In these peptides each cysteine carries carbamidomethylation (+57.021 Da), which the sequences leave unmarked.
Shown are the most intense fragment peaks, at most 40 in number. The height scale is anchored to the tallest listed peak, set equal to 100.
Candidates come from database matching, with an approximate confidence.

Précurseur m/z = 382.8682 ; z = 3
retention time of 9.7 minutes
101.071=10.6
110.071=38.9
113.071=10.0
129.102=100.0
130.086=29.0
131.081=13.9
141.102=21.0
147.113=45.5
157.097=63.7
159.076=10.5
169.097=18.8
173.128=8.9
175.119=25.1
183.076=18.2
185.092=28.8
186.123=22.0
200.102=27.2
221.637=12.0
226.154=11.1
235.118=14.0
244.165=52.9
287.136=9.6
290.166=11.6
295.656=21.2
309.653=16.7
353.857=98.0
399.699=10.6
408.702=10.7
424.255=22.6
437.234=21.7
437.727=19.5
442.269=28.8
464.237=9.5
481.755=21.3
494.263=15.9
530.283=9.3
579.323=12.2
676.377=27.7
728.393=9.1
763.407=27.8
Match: SPAQSPHPTPK (prob. 99%)
Mods: none
Elemental formula: C50H79N15O16
Monoisotopic mass: 1145.5829 Da
Precursor error: -0.1 ppm
Backbone bonds with an ion: 8 of 10
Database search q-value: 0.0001
Observed mass: 1145.583 Da
Residues whose order the peaks leave open: A3-Q4, P8-T9
Labelled peaks: [(101.071, "Q immonium"), (110.071, "H immonium"), (129.102, "y1-H2O"), (130.086, "y1-NH3"), (141.102, "int(PA-CO)"), (147.113, "y1"), (157.097, "a2"), (169.097, "int(PA)"), (185.092, "b2"), (200.102, "int(AQ)"), (221.637, "y4++"), (226.154, "y2-H2O"), (235.118, "int(PH)"), (244.165, "y2"), (287.136, "int(AQS)"), (290.166, "y5++"), (353.857, "y10+++"), (424.255, "y4-H2O"), (437.234, "y8-H2O++"), (437.727, "y8-NH3++"), (442.269, "y4"), (481.755, "y9++"), (530.283, "y10++"), (579.323, "y5"), (676.377, "y6"), (763.407, "y7")]

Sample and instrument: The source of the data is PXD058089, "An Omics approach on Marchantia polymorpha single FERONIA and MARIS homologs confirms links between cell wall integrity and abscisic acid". The biological source of the sample is Marchantia polymorpha. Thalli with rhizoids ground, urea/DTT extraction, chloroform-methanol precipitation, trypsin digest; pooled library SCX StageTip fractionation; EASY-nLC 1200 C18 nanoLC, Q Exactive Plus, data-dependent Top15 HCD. Sample conditions: run type: fraction series; material: thallus with rhizoids; pooled conditions: Tak-1, Tak-2, Mpfer-1, Mpmri-1; extract: strong cation exchange fractionation; fraction: SCX fraction 7. The digest was prepared with trypsin. Instrument used: Q Exactive Plus. Fragmentation used: HCD.